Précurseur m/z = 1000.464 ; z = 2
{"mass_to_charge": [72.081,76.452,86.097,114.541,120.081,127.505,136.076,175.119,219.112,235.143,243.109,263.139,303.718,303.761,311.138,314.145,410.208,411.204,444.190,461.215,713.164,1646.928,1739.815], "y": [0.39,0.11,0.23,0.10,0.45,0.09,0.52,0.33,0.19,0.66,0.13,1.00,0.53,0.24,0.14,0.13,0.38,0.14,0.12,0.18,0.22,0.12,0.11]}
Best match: VYFAGNAMSPMALDELDR
Estimated confidence: 60%
Alternatives: something else (40%)
Measured neutral mass: 1998.913 Da
Annotated peaks: {"y1": 175.119, "b2": 263.139, "b3": 410.208, "a2": 235.143, "int FA": 219.112, "int AGN": 243.109, "int YF": 311.138, "int AGNA": 314.145, "imm. V": 72.081, "imm. L/I": 86.097, "imm. F": 120.081, "imm. Y": 136.076}

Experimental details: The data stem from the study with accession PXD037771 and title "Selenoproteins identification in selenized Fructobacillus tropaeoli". Source organism: Fructobacillus tropaeoli. Sample conditions: strain: CRL 2034; material: cell-free extract; medium: MRSf; time: 24 h growth; extract: size-exclusion chromatography selenium peak fraction, trypsin digest. Proteolytic enzyme: trypsin. How were the spectra acquired? On Q Exactive HF, using HCD.